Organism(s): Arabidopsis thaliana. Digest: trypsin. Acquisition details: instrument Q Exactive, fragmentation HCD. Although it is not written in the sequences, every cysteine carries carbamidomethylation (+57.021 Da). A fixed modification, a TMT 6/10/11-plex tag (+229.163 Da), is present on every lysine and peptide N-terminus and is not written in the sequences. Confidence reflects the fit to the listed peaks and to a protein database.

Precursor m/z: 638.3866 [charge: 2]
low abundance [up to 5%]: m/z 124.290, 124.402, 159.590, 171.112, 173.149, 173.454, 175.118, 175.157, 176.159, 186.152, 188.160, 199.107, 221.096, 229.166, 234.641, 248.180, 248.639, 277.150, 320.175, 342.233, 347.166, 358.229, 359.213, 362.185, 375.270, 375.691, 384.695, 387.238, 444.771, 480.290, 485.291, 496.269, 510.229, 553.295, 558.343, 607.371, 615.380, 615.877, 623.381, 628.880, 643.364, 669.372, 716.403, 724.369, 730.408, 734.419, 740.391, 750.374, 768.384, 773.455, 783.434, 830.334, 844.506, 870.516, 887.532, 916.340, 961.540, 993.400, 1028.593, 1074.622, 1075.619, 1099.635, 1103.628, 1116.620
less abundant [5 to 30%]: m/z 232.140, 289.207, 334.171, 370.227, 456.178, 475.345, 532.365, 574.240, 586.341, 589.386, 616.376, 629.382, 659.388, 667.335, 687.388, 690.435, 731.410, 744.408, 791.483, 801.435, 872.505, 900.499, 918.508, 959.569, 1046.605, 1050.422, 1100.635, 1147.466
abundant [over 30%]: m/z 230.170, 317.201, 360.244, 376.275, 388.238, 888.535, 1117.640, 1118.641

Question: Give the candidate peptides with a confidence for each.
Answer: SAPTTGGVK
Est. probability: 99%

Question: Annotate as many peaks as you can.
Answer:
mz,ion
171.112,internal PT-CO
199.107,internal PT
230.170,whole tag
289.207,a1
317.201,b1
360.244,a2
370.227,b2-H2O
376.275,y1
387.238,y6-H2O^2+
388.238,b2
444.771,y7^2+
475.345,y2
480.290,y8^2+
485.291,b3
532.365,y3
558.343,a4
586.341,b4
589.386,y4
629.382,precursor-H2O^2+
659.388,a5
669.372,b5-H2O
687.388,b5
690.435,y5
744.408,b6
791.483,y6
801.435,b7
872.505,a8
888.535,y7
900.499,b8
959.569,y8

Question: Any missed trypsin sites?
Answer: Zero.

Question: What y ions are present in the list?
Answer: y1, y2, y3, y4, y5, y6, y7 and y8.

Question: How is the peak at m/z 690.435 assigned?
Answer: For m/z 690.435, the assignment is y5: the last 5 residues (TGGVK), charge 1+.